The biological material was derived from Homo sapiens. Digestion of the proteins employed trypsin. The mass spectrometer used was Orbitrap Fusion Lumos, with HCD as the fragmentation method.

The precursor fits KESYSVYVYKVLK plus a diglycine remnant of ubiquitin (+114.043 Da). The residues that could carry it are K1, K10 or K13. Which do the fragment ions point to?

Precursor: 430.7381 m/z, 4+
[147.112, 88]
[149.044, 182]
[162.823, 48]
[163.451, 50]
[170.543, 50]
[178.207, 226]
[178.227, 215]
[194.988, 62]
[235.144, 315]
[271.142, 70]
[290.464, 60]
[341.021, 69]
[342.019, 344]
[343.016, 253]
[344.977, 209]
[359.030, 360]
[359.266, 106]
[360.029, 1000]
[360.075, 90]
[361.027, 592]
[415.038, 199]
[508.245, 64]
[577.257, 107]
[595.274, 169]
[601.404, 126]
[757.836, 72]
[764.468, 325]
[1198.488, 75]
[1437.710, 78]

On the basis of y1 at 147.112 and y3 at 359.266, the site that fits is K10, not K13. When tested against b5 at 595.274, y4 at 601.404 and y5 at 764.468, the placement at K10 holds and the placement at K1 does not. The modification resides on K10; written in full, KESYSVYVYK[GG]VLK.

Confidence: almost certain, 99%
Fragment annotation: y1 = 147.112, y3 = 359.266, b4 = 508.245, b5-H2O = 577.257, b5 = 595.274, y4 = 601.404, y5 = 764.468